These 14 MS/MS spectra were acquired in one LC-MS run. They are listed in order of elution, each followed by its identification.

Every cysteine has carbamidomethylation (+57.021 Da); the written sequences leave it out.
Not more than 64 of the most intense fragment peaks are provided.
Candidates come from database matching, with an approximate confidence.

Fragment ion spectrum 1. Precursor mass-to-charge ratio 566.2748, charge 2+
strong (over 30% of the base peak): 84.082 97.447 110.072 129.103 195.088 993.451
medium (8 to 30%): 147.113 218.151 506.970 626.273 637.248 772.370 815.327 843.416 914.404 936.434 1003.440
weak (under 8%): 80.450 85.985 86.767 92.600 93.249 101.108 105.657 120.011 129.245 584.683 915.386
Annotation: 147.113 y1, 218.151 y2, 772.370 y7, 843.416 y8, 1003.440 y9, 815.327 b7, 914.404 b8, 129.103 y1-18, 101.108 a1, 84.082 immonium K-17, 110.072 immonium H
Candidate sequences:
1. KCACASHVAK [0.99]
Precursor mass error: +2.3 ppm; From protein: Drebrin (Dbn1, Q9QXS6); Species: Mus musculus

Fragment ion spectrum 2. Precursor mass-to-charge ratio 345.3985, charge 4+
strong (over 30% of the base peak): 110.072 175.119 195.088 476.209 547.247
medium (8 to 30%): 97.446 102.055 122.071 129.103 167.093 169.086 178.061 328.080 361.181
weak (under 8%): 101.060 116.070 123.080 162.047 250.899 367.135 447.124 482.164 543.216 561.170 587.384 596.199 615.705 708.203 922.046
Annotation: 175.119 y1, 361.181 y3, 476.209 y4, 547.247 y5, 543.216 y10^2+, 129.103 a2, 167.093 int. GH-28, 195.088 int. GH, 367.135 int. DNH, 482.164 int. DDNH, 110.072 immonium H
Candidate sequences:
1. VGHGDDNHADADR [0.90]
Precursor mass error: -0.6 ppm; From protein: Phosphatidylinositol-3-phosphate phosphatase MTMR1 (Mtmr1, Q9Z2C4); Species: Mus musculus

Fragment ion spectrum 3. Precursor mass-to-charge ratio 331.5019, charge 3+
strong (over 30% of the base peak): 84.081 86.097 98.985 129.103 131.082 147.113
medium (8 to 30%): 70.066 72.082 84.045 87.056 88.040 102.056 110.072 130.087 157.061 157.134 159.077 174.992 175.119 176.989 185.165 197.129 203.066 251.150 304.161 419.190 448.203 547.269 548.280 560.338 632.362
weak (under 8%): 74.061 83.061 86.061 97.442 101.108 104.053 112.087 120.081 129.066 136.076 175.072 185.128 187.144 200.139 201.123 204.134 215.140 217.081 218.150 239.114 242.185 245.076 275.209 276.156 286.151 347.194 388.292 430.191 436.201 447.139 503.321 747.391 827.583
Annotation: 147.113 y1, 74.061 y1^2+, 275.209 y2, 388.292 y3, 503.321 y4, 632.362 y5, 747.391 y6, 159.077 b2, 129.103 y1-18, 130.087 y1-17, 131.082 a2, 447.139 int. SDED, 84.045 immonium E-18, 84.081 immonium K-17, 86.097 immonium L/I, 88.040 immonium D, 101.108 immonium K, 102.056 immonium E
Candidate sequences:
1. SASDEDLKK [0.99]
Precursor mass error: +1.7 ppm; From protein: DnaJ homolog subfamily B member 12 (Dnajb12, Q9QYI4); Species: Mus musculus

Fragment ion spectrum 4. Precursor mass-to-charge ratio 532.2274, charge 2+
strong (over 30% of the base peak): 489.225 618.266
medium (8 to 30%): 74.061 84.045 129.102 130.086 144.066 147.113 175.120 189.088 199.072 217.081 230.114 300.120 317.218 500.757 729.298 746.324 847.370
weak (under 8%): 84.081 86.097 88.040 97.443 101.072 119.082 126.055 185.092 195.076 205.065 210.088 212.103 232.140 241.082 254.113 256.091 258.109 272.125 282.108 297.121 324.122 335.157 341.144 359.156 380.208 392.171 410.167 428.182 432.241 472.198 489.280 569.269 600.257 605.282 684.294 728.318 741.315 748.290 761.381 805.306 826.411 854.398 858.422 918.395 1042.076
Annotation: 175.120 y1, 232.140 y2, 392.171 y3, 489.225 y4, 618.266 y5, 746.324 y6, 847.370 y7, 217.081 b2, 472.198 y4-17, 600.257 y5-18, 728.318 y6-18, 729.298 y6-17, 199.072 b2-18, 300.120 b3-18, 428.182 b4-18, 88.040 a1, 189.088 a2, 212.103 int. TQ-18, 230.114 int. TQ, 258.109 int. QE, 341.144 int. TQE-18, 359.156 int. TQE, 74.061 immonium T, 84.045 immonium E-18, 101.072 immonium Q
Candidate sequences:
1. DTTQEPCGR [0.99]
Precursor mass error: +0.2 ppm; From protein: Ankyrin-2 (Ank2, Q8C8R3); Species: Mus musculus

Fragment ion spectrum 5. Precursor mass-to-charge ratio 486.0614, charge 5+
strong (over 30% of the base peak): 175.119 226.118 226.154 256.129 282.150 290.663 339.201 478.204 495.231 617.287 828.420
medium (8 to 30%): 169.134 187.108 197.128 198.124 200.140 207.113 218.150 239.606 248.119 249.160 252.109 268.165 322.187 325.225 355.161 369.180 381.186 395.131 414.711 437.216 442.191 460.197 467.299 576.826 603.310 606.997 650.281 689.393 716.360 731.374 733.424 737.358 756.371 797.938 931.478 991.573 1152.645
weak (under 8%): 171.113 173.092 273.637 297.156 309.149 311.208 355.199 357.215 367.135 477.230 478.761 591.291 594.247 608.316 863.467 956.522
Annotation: 175.119 y1, 603.310 y5, 731.374 y6, 828.420 y7, 414.711 y7^2+, 956.522 y8, 478.761 y8^2+, 1152.645 y10, 576.826 y10^2+, 689.393 y12^2+, 606.997 y16^3+, 381.186 b3, 495.231 b4, 248.119 b4^2+, 608.316 b5, 226.118 b2-18, 477.230 b4-18, 478.204 b4-17, 239.606 b4-17^2+, 591.291 b5-17, 325.225 int. KPV, 339.201 int. IPQ, 355.161 int. PQE, 367.135 int. DHN, 442.191 int. PQES
Candidate sequences:
1. KDHNIPQESPKPVKPQGELER [0.99]
Precursor mass error: -0.3 ppm; From protein: Myosin-10 (Myh10, Q5SV64); Species: Mus musculus

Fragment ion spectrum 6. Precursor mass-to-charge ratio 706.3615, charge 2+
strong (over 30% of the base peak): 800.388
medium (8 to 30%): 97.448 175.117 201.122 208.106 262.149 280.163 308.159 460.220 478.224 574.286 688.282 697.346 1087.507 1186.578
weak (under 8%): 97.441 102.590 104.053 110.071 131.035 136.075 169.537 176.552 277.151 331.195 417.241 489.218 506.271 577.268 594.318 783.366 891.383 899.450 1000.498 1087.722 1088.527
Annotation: 175.117 y1, 262.149 y2, 574.286 y6, 800.388 y8, 899.450 y9, 1000.498 y10, 208.106 b2-18, 308.159 b3-17, 594.318 b6-18, 697.346 p-18^2+, 201.122 int. TV
Candidate sequences:
1. QPVSTVPEGPASSR [0.90]
Precursor mass error: -1.3 ppm; From protein: Apical junction component 1 homolog (Ajm1, A2AJA9); Species: Mus musculus

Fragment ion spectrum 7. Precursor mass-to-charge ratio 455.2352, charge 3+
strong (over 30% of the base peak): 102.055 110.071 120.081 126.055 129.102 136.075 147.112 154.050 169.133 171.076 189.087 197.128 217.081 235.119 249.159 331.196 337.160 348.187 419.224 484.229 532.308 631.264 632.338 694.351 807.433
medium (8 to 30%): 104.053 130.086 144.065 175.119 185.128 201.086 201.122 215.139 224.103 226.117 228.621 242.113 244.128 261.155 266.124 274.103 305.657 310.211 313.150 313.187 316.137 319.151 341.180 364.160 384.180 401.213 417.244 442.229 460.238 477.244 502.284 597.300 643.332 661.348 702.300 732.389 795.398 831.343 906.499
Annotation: 147.112 y1, 331.196 y3, 460.238 y4, 597.300 y5, 694.351 y6, 807.433 y7, 906.499 y8, 502.284 y9^2+, 217.081 b2, 274.103 b3, 129.102 y1-18, 130.086 y1-17, 313.187 y3-18, 442.229 y4-18, 189.087 a2, 224.103 int. GSP-18, 242.113 int. GSP, 310.211 int. PVL, 341.180 int. GSPV, 364.160 int. PHE, 477.244 int. LPHE, 102.055 immonium E, 110.071 immonium H
Candidate sequences:
1. SEGSPVLPHEPSK [0.99]
Precursor mass error: +4.3 ppm; From protein: Traf2 and NCK-interacting protein kinase (Tnik, P83510); Species: Mus musculus

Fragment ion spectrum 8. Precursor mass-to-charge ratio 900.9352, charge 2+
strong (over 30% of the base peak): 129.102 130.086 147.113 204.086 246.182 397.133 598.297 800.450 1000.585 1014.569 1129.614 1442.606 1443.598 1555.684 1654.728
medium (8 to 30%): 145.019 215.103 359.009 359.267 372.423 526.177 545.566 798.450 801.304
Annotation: 147.113 y1, 246.182 y2, 359.267 y3, 1000.585 y9, 1129.614 y10, 801.304 b7, 1442.606 b13, 1555.684 b14, 1654.728 b15, 129.102 y1-18, 130.086 y1-17, 397.133 b4-18, 526.177 b5-18, 1443.598 b13 M+1
Candidate sequences:
1. [Gln->pyro-Glu]-QESSEQETPTRGELVK [0.90]
Precursor mass error: +1.2 ppm; From protein: Spectrin beta chain (Sptbn4, Q8VIE5); Species: Mus musculus

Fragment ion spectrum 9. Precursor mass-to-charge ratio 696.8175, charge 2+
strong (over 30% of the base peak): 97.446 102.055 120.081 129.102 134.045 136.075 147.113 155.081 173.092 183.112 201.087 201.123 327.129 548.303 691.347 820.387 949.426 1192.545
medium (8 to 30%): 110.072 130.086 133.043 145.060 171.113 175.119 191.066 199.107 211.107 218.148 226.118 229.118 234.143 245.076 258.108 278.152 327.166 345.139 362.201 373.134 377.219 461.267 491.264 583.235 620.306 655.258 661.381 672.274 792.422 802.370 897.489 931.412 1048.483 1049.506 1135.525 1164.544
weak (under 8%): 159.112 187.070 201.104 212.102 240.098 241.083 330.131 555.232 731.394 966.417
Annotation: 147.113 y1, 278.152 y2, 377.219 y3, 491.264 y4, 620.306 y5, 691.347 y6, 820.387 y7, 949.426 y8, 1048.483 y9, 1135.525 y10, 1192.545 y11, 201.087 b2, 258.108 b3, 345.139 b4, 129.102 y1-18, 130.086 y1-17, 802.370 y7-18, 931.412 y8-18, 240.098 b3-18, 327.129 b4-18, 555.232 b6-18, 173.092 a2, 145.060 int. GS, 187.070 int. EG, 330.131 int. EEA, 102.055 immonium E
Candidate sequences:
1. AEGSVEEAENVMK [0.99]
Precursor mass error: -2.4 ppm; From protein: Nesprin-1 (Syne1, Q6ZWR6); Species: Mus musculus
Apparently also in the isolation window: EVDEQMLSVQSK (2+, m/z 696.84): 229.118 b2, 234.143 y2, 362.201 y3, 461.267 y4, 548.303 y5, 792.422 y7

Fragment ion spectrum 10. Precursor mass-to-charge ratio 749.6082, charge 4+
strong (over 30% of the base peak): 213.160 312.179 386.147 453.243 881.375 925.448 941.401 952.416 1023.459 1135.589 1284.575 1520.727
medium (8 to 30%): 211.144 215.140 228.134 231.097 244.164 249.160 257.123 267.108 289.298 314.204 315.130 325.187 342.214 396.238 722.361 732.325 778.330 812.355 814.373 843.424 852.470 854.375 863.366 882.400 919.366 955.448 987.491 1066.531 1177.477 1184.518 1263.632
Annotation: 312.179 y2, 812.355 y6, 925.448 y7, 1135.589 y9, 1263.632 y10, 1520.727 y12, 267.108 b2, 881.375 b8, 952.416 b9, 1023.459 b10, 732.325 b7-18, 863.366 b8-18, 211.144 int. PI, 228.134 int. VQ, 257.123 int. QQ, 325.187 int. PVQ, 386.147 int. QPC, 453.243 int. PVQQ
Candidate sequences:
1. EHPIESGMAAPVQQPCQPILNEQEHR [0.90]
Precursor mass error: -1.3 ppm; From protein: Myosin phosphatase Rho-interacting protein (Mprip, Q5SWZ5); Species: Mus musculus

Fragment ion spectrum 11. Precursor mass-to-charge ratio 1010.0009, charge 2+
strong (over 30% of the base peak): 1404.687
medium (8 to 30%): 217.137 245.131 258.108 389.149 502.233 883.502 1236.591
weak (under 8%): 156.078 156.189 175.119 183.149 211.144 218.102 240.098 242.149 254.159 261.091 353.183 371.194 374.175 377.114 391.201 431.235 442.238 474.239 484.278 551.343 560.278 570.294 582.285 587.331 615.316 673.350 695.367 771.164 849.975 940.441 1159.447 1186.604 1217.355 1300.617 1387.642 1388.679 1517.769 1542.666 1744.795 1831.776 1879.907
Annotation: 175.119 y1, 940.441 y9, 1236.591 y12, 1404.687 y14, 1517.769 y15, 245.131 b2, 374.175 b3, 502.233 b4, 615.316 b5, 560.278 y6-18, 217.137 a2, 474.239 a4, 183.149 int. IP-28, 211.144 int. IP, 240.098 int. EQ-18, 242.149 int. QI, 258.108 int. EQ, 261.091 int. ME, 353.183 int. EQI-18, 371.194 int. EQI, 389.149 int. MEQ
Candidate sequences:
1. IMEQIPAPAQNTFSASSAR [0.90]
Precursor mass error: -0.9 ppm; From protein: Protein phosphatase 1 regulatory subunit 12B (Ppp1r12b, Q8BG95); Species: Mus musculus

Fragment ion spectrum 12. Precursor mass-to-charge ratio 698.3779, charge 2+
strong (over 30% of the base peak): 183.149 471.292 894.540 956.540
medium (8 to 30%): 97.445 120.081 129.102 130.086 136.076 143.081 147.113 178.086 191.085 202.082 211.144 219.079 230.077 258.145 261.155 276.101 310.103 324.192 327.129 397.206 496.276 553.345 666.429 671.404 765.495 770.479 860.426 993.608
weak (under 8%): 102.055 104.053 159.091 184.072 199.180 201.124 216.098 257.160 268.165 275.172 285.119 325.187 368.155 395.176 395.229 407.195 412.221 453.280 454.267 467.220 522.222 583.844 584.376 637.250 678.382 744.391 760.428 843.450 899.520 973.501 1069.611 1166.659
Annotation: 147.113 y1, 261.155 y2, 471.292 y4, 584.376 y5, 671.404 y6, 770.479 y7, 899.520 y8, 956.540 y9, 583.844 y11^2+, 230.077 b2, 327.129 b3, 129.102 y1-18, 130.086 y1-17, 453.280 y4-18, 454.267 y4-17, 310.103 b3-17, 202.082 a2, 268.165 int. PIG, 325.187 int. PLN, 397.206 int. PIGE, 496.276 int. PIGEV, 102.055 immonium E
Candidate sequences:
1. NDPIGEVSIPLNK [0.99]
Precursor mass error: +0.5 ppm; From protein: Synaptotagmin-7 (Syt7, Q9R0N7); Species: Mus musculus

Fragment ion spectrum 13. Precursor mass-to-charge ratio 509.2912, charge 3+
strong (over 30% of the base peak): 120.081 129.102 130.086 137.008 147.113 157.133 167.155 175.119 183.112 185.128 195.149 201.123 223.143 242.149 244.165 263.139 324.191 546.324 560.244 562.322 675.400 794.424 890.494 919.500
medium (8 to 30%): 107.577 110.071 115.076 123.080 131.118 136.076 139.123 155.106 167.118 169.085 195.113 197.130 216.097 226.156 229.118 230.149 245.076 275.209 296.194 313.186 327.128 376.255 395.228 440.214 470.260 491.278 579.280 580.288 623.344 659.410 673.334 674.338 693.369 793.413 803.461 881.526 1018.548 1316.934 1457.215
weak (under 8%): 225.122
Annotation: 147.113 y1, 275.209 y2, 376.255 y3, 491.278 y4, 562.322 y5, 675.400 y6, 803.461 y7, 890.494 y8, 1018.548 y9, 324.191 b3, 395.228 b4, 129.102 y1-18, 130.086 y1-17, 183.112 a2, 296.194 a3, 313.186 int. ALQ
Candidate sequences:
1. [Gln->pyro-Glu]-QVLALQSQLADTKK [0.99]
Precursor mass error: +0.4 ppm; From protein: Myosin-10 (Myh10, Q61879); Species: Mus musculus

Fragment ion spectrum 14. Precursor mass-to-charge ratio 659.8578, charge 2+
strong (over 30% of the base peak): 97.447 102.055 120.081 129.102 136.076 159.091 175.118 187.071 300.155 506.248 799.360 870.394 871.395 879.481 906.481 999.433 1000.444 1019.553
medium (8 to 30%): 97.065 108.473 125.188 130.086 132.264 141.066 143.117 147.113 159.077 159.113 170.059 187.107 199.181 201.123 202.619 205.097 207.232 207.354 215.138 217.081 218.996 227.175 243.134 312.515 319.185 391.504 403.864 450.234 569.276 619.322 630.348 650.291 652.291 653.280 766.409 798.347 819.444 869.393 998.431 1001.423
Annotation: 147.113 y1, 506.248 y4, 619.322 y5, 819.444 y7, 906.481 y8, 1019.553 y9, 187.071 b2, 300.155 b3, 129.102 y1-18, 130.086 y1-17, 159.077 a2, 102.055 immonium E
Candidate sequences:
1. GELLSSLLTEEK [0.99]
Precursor mass error: -1.3 ppm; From protein: Nesprin-1 (Syne1, Q6ZWR6); Species: Mus musculus

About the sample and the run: Species sampled: Mus musculus. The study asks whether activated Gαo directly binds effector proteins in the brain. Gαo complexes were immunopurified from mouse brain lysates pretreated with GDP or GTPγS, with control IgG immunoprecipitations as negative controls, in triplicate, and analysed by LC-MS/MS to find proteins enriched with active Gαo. The sample was digested using trypsin. Fragment spectra were generated by HCD and measured on Q Exactive Plus.